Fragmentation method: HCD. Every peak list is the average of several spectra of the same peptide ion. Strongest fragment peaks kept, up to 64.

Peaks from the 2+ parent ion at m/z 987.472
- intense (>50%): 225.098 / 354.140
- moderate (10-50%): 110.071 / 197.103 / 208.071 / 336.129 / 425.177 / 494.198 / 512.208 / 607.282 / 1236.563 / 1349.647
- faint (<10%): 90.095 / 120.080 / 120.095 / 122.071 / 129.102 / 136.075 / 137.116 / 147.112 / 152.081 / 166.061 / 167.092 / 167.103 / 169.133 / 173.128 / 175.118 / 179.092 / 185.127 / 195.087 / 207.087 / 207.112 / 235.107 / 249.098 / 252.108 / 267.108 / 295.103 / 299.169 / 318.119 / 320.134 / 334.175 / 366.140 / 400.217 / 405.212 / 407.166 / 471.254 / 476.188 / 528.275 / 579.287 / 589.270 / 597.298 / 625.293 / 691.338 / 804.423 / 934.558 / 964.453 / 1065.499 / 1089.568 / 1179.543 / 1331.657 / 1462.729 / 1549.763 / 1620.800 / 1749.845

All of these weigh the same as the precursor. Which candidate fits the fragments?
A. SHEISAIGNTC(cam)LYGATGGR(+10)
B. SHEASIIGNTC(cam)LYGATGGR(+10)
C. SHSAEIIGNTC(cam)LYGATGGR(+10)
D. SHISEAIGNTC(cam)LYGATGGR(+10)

Which one? B, SHEASIIGNTC(cam)LYGATGGR(+10). Match counts for b and y ions: 17 for A, 21 for B, 17 for C and 16 for D.

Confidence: confident, 99%
Peaks accounted for:
| m/z | ion |
|---|---|
| 225.098 | b2 |
| 354.140 | b3 |
| 110.071 | immonium H |
| 494.198 | b5-H2O |
| 1236.563 | y12 |
| 1349.647 | y13 |
| 425.177 | b4 |
| 607.282 | b6-H2O |
| 512.208 | b5 |
| 197.103 | a2 |
| 336.129 | b3-H2O |
| 185.127 | y1 |
| 528.275 | y6 |
| 136.075 | immonium Y |
| 334.175 | internal LYG |
| 1549.763 | y15 |
| 207.087 | b2-H2O |
| 691.338 | y7 |
| 267.108 | internal HE |
| 625.293 | b6 |
| 964.453 | y9 |
| 1179.543 | y11 |
| 1620.800 | y16 |
| 299.169 | y3 |
| 407.166 | b4-H2O |
| 400.217 | y4 |
| 1065.499 | y10 |
| 1462.729 | y14 |
| 597.298 | a6 |
| 405.212 | internal LYGA |
| 804.423 | y8 |
| 249.098 | internal HE-H2O |
| 471.254 | y5 |
| 1749.845 | y17 |